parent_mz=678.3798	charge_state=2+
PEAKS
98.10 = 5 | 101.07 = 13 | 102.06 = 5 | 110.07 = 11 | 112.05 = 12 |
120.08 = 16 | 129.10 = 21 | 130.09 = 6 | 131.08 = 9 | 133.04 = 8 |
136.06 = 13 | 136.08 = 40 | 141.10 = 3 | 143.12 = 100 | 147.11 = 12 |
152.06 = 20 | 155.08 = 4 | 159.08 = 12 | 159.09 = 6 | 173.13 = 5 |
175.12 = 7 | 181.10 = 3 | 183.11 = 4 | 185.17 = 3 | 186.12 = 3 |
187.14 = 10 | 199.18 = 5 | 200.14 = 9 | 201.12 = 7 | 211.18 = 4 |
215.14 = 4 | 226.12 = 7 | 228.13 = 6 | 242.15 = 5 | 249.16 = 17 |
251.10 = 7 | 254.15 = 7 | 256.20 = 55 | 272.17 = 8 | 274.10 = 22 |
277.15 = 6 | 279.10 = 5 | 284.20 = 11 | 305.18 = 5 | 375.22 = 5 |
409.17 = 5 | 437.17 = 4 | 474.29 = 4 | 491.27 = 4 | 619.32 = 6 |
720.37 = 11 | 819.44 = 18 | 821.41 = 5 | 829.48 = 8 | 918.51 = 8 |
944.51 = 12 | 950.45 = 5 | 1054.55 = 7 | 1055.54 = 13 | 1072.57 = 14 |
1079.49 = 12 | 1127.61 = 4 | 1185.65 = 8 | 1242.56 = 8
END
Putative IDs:
- (cam)-ILQDGGLQVVEK, 0.80
Precursor neutral mass: 1354.745 Da
Labelled peaks: 147.11 -> y1+ | 375.22 -> y3+ | 474.29 -> y4+ | 829.48 -> y8+ | 944.51 -> y9+ | 1072.57 -> y10+ | 1185.65 -> y11+ | 284.20 -> b2+ | 129.10 -> y1-H2O+ | 130.09 -> y1-NH3+ | 1054.55 -> y10-H2O+ | 1055.54 -> y10-NH3+ | 143.12 -> a1+ | 256.20 -> a2+ | 228.13 -> internal GGL | 101.07 -> imm(Q) | 102.06 -> imm(E)

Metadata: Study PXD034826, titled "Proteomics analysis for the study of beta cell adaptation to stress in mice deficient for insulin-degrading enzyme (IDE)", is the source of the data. The biological source of the sample is Mus musculus. The sample: strain: NOD; material: pancreatic islets. Protein cleavage by trypsin. Acquisition was done on timsTOF. Note that fragments of known charge are reported as if singly charged.